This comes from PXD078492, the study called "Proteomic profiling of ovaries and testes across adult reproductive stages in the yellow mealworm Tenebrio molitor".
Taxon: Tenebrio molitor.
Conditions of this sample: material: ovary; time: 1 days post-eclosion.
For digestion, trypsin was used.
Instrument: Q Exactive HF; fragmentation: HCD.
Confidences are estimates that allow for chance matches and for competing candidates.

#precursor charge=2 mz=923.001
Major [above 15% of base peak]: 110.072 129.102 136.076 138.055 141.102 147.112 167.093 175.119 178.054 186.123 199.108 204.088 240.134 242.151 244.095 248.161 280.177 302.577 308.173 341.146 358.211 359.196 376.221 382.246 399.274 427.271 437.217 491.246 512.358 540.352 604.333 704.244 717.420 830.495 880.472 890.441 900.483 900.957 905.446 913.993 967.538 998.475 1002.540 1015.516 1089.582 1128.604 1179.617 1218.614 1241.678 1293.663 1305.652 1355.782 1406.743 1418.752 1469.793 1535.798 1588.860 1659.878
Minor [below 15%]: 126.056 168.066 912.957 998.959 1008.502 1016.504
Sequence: [Carbamidomethyl]-KAGLISESGDILIDQTK - moderate, 75% / K[Carbamidomethyl]AGLISESGDILIDQTK - very low, 10%
Precursor neutral mass: 1843.987 Da
Assignments (first sequence): y1 (147.112), y2 (248.161), y3 (376.221), y4 (491.246), y5 (604.333), y6 (717.420), y7 (830.495), y9 (1002.540), y10 (1089.582), y11 (1218.614), y12 (1305.652), y13 (1418.752), y15 (1588.860), y16 (1659.878), b1 (186.123), b4 (427.271), b5 (540.352), b9 (900.483), b10 (1015.516), b11 (1128.604), b12 (1241.678), b14 (1469.793), y1-H2O (129.102), y3-H2O (358.211), y3-NH3 (359.196), b2-NH3 (240.134), b10-NH3 (998.475), a4 (399.274), a5 (512.358), precursor-H2O²⁺ (913.993), int AGL (242.151), int DQ (244.095)